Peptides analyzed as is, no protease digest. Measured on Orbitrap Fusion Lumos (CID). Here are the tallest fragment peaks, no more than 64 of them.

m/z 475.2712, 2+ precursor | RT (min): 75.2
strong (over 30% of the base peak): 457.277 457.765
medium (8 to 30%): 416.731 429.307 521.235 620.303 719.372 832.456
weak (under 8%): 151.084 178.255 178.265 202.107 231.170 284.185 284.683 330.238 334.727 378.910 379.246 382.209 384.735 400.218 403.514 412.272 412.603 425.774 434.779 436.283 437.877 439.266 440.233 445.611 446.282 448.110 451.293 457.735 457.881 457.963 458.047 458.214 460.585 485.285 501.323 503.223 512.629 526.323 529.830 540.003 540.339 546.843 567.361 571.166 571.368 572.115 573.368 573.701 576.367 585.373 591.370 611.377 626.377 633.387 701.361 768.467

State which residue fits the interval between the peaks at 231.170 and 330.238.
The spacing comes out at 99.068. That corresponds to valine (V), residue mass 99.068.

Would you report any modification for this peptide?
No reportable modification.

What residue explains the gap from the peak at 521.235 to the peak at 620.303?
Subtraction gives 99.068, which matches the residue mass of valine (V) (99.068).

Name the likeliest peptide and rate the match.
SQTGFVVLV
Assignment confidence: 0.99
Competing matches: none

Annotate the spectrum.
231.17 y2, 330.24 y3, 429.31 y4, 503.22 b5-H2O, 521.24 b5, 620.30 b6, 701.36 b7-H2O, 719.37 b7, 832.46 b8

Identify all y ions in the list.
y2, y3 and y4.

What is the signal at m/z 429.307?
m/z 429.307 is assigned as y4, that is, the last 4 residues (VVLV), charge 1+.

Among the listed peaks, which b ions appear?
b5, b6, b7 and b8.